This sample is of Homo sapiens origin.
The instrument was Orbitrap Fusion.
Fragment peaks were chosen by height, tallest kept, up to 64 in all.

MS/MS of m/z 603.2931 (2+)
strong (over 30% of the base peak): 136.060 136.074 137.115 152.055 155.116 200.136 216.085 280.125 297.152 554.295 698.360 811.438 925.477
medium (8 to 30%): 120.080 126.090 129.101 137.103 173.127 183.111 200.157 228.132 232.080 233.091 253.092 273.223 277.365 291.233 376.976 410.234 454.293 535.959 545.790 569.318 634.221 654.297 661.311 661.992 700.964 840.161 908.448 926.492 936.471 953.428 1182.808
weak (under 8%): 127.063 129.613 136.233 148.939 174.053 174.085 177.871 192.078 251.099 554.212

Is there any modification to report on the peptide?
Yes, this peptide carries phosphorylation on S1, a heavy SILAC label on K8 and a heavy SILAC label on K9.

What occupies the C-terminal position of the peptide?
It is lysine (K).

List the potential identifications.
S[Phospho]LNLEDYK[Label:13C(6)15N(2)]K[Label:13C(6)15N(2)]
P(correct): 0.99

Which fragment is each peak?
y2 291.233, y3 454.293, y4 569.318, y5 698.360, y6 811.438, y7 925.477, y1-H2O 137.115, y2-H2O 273.223, y7-NH3 908.448, b2-H3PO4 183.111, b3-H3PO4 297.152, b4-H3PO4 410.234, b6-H3PO4 654.297, a2 253.092, precursor-H3PO4++ 554.295, internal-LN-CO 200.136, internal-LN 228.132, Imm-Y 136.074, y7 iso1 926.492

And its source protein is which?
RNA polymerase-associated protein RTF1 homolog (RTF1, Q92541), residues 697 to 705.

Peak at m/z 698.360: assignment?
m/z 698.360 is labelled y5, which refers to the last 5 residues (EDYKK), charge 1+.